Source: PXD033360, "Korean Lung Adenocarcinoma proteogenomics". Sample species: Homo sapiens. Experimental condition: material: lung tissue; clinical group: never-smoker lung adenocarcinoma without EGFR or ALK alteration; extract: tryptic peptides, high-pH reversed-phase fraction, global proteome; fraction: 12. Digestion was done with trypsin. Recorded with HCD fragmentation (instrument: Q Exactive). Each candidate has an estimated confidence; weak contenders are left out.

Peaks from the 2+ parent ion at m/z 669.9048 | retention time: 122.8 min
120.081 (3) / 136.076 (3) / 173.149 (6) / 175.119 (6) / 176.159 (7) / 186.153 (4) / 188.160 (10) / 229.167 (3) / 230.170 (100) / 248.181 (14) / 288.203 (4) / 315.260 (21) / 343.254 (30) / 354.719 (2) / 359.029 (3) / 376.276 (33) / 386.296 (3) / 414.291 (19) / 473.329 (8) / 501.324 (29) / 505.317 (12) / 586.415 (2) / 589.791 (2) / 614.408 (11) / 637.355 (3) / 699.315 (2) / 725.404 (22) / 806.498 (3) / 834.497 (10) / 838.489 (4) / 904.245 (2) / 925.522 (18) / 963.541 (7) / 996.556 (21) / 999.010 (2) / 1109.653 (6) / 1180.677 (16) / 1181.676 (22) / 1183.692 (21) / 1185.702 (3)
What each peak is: 136.076: immonium Y, 230.170: cleaved tag, 315.260: a1, 343.254: b1, 376.276: y1, 386.296: a2, 414.291: b2, 473.329: a3, 501.324: b3, 505.317: y2, 586.415: a4, 614.408: b4, 725.404: y4, 806.498: a6, 834.497: b6, 838.489: y5, 925.522: y6, 963.541: b7, 996.556: y7
Call: (tmt)-LASLGYEK(tmt) (99%)
PTMs: a TMT 6/10/11-plex tag on the N-terminus and a TMT 6/10/11-plex tag on K8 | Calculated mass: 1337.7960 Da | Explained intensity: 72% | Bonds covered: 6 of 7 | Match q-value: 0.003 | From protein: Programmed cell death 6-interacting protein (PDCD6IP, Q8WUM4) | Location: 113-120 | Precursor neutral mass: 1337.795 Da | Termini: one end was not made by the enzyme | Order taken from the database: G5-Y6